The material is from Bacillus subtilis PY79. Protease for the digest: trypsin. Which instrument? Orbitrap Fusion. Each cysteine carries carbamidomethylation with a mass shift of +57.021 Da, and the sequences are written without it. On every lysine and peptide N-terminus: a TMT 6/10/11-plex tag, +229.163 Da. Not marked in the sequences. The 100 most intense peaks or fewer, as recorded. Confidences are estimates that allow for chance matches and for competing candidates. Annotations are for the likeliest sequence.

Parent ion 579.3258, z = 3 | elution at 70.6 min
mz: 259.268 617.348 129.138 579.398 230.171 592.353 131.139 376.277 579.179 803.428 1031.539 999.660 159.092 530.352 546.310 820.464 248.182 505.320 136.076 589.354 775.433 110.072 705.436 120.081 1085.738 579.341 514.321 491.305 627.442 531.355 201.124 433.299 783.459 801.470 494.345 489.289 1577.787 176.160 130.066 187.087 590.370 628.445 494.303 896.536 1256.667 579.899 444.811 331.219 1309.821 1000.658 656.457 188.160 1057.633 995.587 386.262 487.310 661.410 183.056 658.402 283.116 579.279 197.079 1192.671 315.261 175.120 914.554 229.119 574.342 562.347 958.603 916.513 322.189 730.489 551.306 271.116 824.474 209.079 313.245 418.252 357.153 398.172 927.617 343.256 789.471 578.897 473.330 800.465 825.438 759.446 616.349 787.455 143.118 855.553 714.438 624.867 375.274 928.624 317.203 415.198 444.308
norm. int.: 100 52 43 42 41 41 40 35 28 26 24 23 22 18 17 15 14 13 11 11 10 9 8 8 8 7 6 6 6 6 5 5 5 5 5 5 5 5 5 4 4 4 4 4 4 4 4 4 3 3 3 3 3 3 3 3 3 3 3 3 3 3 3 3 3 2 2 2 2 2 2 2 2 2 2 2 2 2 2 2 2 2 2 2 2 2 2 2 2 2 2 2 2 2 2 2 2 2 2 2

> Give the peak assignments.
mz,ion
376.28,y1
505.32,y2
592.35,y3
705.44,y4
820.46,y5
331.22,b1
418.25,b2
489.29,b3
546.31,b4
617.35,b5
803.43,b6
916.51,b7
1031.54,b8
487.31,y2-H2O
574.34,y3-H2O
589.35,a5
775.43,a6
415.20,int(WLD)
159.09,immonium W
230.17,intact tag
129.14,reporter ion
131.14,reporter ion

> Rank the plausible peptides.
TSAGAWLDISEK
How sure: 0.99

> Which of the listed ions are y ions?
y1, y2, y3, y4 and y5.